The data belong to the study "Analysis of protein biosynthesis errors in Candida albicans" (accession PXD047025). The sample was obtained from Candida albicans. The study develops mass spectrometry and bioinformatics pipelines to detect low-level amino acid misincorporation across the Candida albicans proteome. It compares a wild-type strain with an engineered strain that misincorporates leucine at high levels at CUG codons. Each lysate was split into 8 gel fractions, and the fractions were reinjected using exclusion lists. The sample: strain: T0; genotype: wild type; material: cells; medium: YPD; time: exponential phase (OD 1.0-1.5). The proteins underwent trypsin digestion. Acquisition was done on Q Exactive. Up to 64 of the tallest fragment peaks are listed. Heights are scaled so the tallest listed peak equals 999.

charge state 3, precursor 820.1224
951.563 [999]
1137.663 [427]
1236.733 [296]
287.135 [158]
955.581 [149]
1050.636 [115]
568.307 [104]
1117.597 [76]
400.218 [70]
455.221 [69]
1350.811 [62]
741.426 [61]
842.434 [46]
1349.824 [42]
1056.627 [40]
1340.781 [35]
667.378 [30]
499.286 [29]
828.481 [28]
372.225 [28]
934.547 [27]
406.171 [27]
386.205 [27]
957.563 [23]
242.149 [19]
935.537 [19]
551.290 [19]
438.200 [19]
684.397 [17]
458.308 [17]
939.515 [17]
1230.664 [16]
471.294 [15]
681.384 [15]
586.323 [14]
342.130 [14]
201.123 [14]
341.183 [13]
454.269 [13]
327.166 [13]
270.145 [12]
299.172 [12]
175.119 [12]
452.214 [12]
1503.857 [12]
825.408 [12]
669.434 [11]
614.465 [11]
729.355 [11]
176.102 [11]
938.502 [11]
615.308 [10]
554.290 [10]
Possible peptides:
1. D[Carbamidomethyl]NTKVNLIYGNLTPEDILLKK 15%
2. DNTK[Carbamidomethyl]VNLIYGNLTPEDILLKK 10%
3. [Carbamidomethyl]-DNTKVNLIYGNLTPEDILLKK 10%
These differ only in where the modification sits.
Annotated peaks, taking the likeliest candidate: {"b9-NH3++": 551.29, "y5": 614.47, "b5": 615.31, "b6": 729.36, "b7-NH3": 825.41, "b7": 842.43, "b8-NH3": 938.50, "y8": 955.58, "y9": 1056.63, "y12": 1340.78, "y13": 1503.86}